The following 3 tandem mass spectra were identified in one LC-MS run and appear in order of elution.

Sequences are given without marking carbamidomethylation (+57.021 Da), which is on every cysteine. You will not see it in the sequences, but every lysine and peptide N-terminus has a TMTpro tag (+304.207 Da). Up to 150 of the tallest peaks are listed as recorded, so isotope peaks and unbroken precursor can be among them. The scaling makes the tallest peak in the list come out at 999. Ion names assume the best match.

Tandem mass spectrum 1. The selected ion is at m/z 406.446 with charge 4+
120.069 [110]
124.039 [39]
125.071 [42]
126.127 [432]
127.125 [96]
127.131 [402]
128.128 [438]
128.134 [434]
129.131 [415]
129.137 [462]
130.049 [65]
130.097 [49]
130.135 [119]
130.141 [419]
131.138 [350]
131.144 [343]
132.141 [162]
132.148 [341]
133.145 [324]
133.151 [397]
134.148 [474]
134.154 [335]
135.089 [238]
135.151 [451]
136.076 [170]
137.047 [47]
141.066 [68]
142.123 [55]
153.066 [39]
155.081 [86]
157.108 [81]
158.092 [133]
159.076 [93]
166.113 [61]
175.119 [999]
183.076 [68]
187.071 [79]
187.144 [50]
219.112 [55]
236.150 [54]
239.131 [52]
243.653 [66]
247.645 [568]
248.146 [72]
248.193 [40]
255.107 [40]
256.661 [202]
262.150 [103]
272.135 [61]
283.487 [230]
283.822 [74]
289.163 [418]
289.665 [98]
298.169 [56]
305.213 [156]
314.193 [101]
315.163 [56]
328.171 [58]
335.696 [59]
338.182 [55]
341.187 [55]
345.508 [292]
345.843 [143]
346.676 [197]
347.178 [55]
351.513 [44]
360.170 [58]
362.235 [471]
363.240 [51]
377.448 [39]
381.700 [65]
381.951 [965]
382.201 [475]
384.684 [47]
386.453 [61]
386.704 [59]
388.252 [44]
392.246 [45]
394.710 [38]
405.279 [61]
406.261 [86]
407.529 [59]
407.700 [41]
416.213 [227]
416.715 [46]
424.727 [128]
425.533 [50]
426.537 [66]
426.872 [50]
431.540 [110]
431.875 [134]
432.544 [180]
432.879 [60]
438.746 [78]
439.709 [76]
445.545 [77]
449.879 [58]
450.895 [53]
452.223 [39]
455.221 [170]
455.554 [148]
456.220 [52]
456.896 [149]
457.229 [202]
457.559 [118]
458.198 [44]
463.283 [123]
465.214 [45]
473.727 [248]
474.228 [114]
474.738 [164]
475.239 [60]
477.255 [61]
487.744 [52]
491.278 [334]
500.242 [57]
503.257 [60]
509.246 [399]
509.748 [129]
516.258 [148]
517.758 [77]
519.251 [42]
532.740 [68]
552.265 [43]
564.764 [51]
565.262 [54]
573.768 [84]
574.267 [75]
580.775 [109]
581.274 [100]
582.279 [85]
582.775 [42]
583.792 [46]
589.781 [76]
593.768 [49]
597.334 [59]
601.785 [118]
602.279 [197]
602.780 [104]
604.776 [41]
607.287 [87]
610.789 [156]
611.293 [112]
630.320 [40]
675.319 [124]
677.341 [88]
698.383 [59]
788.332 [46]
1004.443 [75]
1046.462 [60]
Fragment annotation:
175.119	y1+
381.951	precursor-H3PO4++++
247.645	y3++
382.201	precursor-H3PO4++++ isotope
134.148	reporter
362.235	b1+
129.137	reporter
135.151	reporter
128.128	reporter
128.134	reporter
126.127	reporter
130.141	reporter
289.163	y4-H3PO4++
129.131	reporter
127.131	reporter
133.151	reporter
131.138	reporter
131.144	reporter
132.148	reporter
134.154	reporter
491.278	b2+
133.145	reporter
346.676	y5-H3PO4++
136.076	imm(Y)
474.738	b6++
132.141	reporter
305.213	tag ion
516.258	b7-H3PO4++
158.092	y1-NH3+
424.727	y6-H3PO4++
463.283	a2+
130.135	reporter
314.193	y2-NH3+
289.665	y4-H3PO4++ isotope
127.125	reporter
159.076	internal AD-CO
677.341	b4+
157.108	y1-H2O+
187.071	internal AD
517.758	y8-H3PO4++
248.146	y3++ isotope
166.113	y2++
272.135	internal DR
477.255	y3-NH3+
475.239	b6++ isotope
347.178	y5-H3PO4++ isotope
239.131	y3-NH3++
363.240	b1+ isotope
458.198	internal ADRD
Top hit: GEADRDT(+79.97)YRR, 99%
Protein's organism: Homo sapiens

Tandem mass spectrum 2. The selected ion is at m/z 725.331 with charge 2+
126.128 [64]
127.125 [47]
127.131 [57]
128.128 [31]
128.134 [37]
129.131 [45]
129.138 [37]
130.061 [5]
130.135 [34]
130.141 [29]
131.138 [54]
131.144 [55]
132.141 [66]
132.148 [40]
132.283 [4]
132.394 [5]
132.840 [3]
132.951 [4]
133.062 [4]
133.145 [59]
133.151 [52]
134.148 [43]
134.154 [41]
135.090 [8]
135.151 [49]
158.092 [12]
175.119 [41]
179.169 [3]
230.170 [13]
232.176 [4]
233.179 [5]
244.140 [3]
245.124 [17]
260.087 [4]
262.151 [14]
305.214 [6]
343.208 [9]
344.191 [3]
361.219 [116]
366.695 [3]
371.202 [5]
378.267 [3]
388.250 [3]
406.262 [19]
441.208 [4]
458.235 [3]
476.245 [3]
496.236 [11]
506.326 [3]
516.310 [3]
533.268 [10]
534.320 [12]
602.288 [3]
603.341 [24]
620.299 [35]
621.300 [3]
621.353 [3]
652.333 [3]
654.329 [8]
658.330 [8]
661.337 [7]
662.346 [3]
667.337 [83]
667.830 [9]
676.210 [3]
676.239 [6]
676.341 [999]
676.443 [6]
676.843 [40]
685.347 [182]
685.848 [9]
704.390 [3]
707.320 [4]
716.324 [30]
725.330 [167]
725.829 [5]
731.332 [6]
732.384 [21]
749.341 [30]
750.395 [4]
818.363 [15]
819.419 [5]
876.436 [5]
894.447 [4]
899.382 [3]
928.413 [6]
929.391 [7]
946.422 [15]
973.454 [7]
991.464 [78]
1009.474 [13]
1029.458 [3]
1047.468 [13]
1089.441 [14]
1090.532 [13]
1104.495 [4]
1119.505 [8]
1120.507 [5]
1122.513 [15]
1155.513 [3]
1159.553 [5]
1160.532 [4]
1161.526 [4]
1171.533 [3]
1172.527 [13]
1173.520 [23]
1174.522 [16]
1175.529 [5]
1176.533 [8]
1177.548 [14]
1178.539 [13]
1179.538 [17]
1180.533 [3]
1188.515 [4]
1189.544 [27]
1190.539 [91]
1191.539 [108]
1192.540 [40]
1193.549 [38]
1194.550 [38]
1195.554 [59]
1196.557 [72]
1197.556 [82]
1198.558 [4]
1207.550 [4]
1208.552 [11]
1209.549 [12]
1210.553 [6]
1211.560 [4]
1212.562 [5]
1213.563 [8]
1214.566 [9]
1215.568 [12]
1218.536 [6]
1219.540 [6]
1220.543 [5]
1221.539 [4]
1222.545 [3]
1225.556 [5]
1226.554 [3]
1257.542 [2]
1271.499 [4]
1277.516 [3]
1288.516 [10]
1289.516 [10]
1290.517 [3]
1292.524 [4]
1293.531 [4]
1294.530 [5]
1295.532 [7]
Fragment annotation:
676.341	precursor-H3PO4++
725.330	precursor++
361.219	y3+
991.464	b7-H3PO4+
132.141	reporter
126.128	reporter
133.145	reporter
127.131	reporter
131.144	reporter
131.138	reporter
133.151	reporter
135.151	reporter
127.125	reporter
129.131	reporter
134.148	reporter
175.119	y1+
134.154	reporter
132.148	reporter
676.843	precursor-H3PO4++ isotope
129.138	reporter
128.134	reporter
620.299	y6+
130.135	reporter
128.128	reporter
716.324	precursor-H2O++
749.341	y7+
130.141	reporter
603.341	b3-H3PO4+
732.384	b4-H3PO4+
406.262	b1+
245.124	y2-NH3+
946.422	y9-H3PO4+
818.363	y8-H3PO4+
262.151	y2+
1089.441	b7+
1090.532	b8-H3PO4+
534.320	b2+
158.092	y1-NH3+
533.268	y5+
343.208	y3-H2O+
731.332	y7-H2O+
305.214	tag ion
725.829	precursor++ isotope
876.436	b6-H3PO4+
819.419	b5-H3PO4+
1188.515	b8+
260.087	internal SGD
344.191	y3-NH3+
476.245	y4+
602.288	y6-H2O+
899.382	b5-H2O+
244.140	y2-H2O+
506.326	a2+
516.310	b2-H2O+
458.235	y4-H2O+
378.267	a1+
621.300	y6+ isotope
Top hit: TQS(+79.97)ESGDVSR, 99%
Protein's organism: Homo sapiens

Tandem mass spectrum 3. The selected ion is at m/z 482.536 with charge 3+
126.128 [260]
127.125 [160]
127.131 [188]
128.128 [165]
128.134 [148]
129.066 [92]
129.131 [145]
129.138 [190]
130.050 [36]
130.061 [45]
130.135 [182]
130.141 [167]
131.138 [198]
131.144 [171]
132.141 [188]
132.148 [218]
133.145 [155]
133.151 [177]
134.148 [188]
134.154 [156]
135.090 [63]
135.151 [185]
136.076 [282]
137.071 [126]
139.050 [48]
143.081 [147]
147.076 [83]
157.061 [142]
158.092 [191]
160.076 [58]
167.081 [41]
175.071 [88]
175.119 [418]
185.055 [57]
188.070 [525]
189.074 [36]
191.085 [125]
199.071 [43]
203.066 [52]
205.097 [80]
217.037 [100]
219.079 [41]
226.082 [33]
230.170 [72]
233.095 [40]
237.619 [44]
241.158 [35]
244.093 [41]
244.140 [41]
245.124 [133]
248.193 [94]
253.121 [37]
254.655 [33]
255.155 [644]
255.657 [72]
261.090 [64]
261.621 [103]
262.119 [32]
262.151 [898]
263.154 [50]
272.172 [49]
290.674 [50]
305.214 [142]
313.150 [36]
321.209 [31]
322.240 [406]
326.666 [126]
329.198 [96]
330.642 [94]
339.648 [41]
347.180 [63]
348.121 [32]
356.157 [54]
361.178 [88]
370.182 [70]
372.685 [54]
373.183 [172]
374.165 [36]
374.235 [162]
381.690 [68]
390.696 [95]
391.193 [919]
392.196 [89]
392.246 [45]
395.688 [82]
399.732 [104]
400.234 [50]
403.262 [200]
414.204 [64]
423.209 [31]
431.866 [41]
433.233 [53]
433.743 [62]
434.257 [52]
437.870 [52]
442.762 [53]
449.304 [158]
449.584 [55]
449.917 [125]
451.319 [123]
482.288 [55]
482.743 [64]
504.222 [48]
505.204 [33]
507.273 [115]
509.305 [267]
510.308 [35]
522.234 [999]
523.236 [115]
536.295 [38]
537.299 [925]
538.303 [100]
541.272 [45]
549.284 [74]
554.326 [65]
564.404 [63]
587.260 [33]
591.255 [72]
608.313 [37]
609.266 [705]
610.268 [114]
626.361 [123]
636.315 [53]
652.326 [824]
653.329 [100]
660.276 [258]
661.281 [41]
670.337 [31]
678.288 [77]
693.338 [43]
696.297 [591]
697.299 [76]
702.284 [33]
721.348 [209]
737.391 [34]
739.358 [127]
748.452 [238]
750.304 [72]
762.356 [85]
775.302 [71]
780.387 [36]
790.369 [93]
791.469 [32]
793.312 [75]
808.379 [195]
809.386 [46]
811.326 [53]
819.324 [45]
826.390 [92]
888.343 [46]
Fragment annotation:
522.234	y4+
537.299	b2-H3PO4+
391.193	y3+
262.151	y2+
652.326	b3-H3PO4+
609.266	y5+
696.297	y6+
175.119	y1+
136.076	imm(Y)
126.128	reporter
132.148	reporter
131.138	reporter
158.092	y1-NH3+
129.138	reporter
127.131	reporter
132.141	reporter
134.148	reporter
135.151	reporter
130.135	reporter
133.151	reporter
373.183	y3-H2O+
131.144	reporter
130.141	reporter
128.128	reporter
127.125	reporter
134.154	reporter
133.145	reporter
128.134	reporter
129.131	reporter
305.214	tag ion
157.061	internal SS-H2O
245.124	y2-NH3+
739.358	b4-H3PO4+
191.085	internal SM-CO
523.236	y4+ isotope
610.268	y5+ isotope
261.621	y4++
653.329	b3-H3PO4+ isotope
538.303	b2-H3PO4+ isotope
826.390	b5-H3PO4+
392.196	y3+ isotope
175.071	internal SS
147.076	internal SS-CO
678.288	y6-H2O+
697.299	y6+ isotope
793.312	y7-H2O+
591.255	y5-H2O+
750.304	b3+
261.090	internal ME
185.055	internal DS-H2O
811.326	y7+
203.066	internal DS
263.154	y2+ isotope
504.222	y4-H2O+
819.324	b4-H2O+
339.648	y6-H2O++
244.140	y2-H2O+
219.079	internal SM
233.095	internal ME-CO
374.165	y3-NH3+
505.204	y4-NH3+
348.121	internal SME
Top hit: S(+79.97)YDSSMESR, 99%
Protein's organism: Homo sapiens

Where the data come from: Sample: Homo sapiens. The study builds a human iPSC-derived sensory neuron model of paclitaxel-induced axon degeneration and screens kinase inhibitors for neuroprotection, identifying STE20 kinases (MAP4K4, MINK1, TNIK) as targets. This dataset holds the 24 high-pH reversed-phase fractions of one TMTpro 18plex phosphoproteome multiplex, in which the compared conditions are mixed within each run. Conditions of this sample: run type: fraction series; extract: Fe-NTA phosphopeptide enrichment; fraction: 17. Protease used: trypsin. Which instrument and fragmentation? Orbitrap Ascend and HCD.